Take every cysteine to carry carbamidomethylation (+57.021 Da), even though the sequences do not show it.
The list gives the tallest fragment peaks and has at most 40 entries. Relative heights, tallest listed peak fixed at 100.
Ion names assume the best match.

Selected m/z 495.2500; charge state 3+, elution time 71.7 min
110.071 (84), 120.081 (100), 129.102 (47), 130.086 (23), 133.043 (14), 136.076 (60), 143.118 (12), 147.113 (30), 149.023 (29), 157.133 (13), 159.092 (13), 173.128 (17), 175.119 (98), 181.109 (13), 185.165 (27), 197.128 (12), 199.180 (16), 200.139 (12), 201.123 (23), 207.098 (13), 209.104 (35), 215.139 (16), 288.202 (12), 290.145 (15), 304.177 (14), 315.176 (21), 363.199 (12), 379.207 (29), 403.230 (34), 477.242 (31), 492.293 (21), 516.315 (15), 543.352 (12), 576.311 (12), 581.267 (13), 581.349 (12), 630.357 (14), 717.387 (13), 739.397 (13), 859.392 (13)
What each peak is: y1 +R 175.119, y2 +D 290.145, y3 +I 403.230, y4 +I 516.315, y5 +N 630.357, y6 +S 717.387, b2 +HA 209.104, b4 +IG 379.207, b5 +I 492.293, b3-18 304.177, a2 181.109, imm(H) 110.071, imm(C(cam)) 133.043
Match: HAIGIDCSNIIDR (0.99)
Formula: C61H102N20O21S; Calculated monoisotopic mass: 1482.7249 Da; Error: +2.2 ppm; Cleavages seen: 9 of 12; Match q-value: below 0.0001; Neutral mass: 1482.728 Da; Order not fixed by the main ion series: H1-A2, I3-G4, D6-C7

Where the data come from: The sample under study is from Schistosoma mansoni. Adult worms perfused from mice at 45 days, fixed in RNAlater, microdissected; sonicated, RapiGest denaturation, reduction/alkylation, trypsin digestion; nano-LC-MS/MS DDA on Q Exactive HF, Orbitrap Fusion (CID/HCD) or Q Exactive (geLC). Sample details: material: male head; time: adult, 45 days after mouse infection; sex: male. Proteolytic enzyme: trypsin.